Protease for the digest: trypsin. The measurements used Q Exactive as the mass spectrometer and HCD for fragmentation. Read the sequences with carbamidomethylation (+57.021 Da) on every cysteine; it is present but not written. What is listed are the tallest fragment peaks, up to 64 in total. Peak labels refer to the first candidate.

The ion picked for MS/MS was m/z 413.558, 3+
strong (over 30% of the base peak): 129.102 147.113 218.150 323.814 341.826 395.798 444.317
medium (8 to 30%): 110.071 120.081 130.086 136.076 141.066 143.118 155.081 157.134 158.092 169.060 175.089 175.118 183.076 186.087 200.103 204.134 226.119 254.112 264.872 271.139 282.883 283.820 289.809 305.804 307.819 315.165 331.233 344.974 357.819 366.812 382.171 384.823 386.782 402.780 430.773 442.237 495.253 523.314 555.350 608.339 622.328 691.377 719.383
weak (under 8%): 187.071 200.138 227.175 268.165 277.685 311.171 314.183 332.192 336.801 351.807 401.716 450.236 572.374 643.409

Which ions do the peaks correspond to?
m/z 147.113: y1 +K
m/z 204.134: y2 +G
m/z 332.192: y3 +Q
m/z 608.339: y5 +YL
m/z 442.237: y7^2 +KM(+15.99)
m/z 186.087: b2 +AN
m/z 129.102: y1-H2O
m/z 130.086: y1-NH3
m/z 314.183: y3-H2O
m/z 315.165: y3-NH3
m/z 691.377: y6-CH4SO
m/z 169.060: b2-NH3
m/z 158.092: a2
m/z 136.076: imm. Y

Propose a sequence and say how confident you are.
1. ANAVKM(+15.99)YLQGK, probability 99%